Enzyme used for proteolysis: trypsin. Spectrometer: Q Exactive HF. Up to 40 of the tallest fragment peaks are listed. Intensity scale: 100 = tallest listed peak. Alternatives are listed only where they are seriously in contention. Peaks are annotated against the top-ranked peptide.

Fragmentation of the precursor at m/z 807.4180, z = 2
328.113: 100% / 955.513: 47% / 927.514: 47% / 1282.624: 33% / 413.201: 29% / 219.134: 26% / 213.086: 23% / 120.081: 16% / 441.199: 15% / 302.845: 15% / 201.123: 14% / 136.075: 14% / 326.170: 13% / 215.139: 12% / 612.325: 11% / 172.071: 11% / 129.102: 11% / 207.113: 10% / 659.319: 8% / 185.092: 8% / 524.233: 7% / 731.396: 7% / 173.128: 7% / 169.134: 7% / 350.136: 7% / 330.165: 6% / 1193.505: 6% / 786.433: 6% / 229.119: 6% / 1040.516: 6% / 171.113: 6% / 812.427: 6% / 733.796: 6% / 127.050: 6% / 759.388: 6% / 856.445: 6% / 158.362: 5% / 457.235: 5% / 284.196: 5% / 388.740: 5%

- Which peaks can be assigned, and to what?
  120.08 [immonium F]; 172.07 [b2]; 201.12 [y2-H2O]; 219.13 [y2]; 328.11 [int(PDD)]; 330.17 [int(DIT)]; 441.20 [int(PDDI)]; 524.23 [int(PVPDD)]; 612.33 [b6]; 659.32 [y6]; 731.40 [a7]; 759.39 [b7]; 856.45 [b8]; 927.51 [a9]; 955.51 [b9]; 1282.62 [b12]

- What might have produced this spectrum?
  GNANVRFPVPDDITV (99%)

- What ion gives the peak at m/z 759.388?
  The peak at m/z 759.388 comes from b7, that is, the first 7 residues (GNANVRF), charge 1+.

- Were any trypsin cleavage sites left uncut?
  It contains 1, located after R6.

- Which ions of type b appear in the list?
  b2, b6, b7, b8, b9 and b12.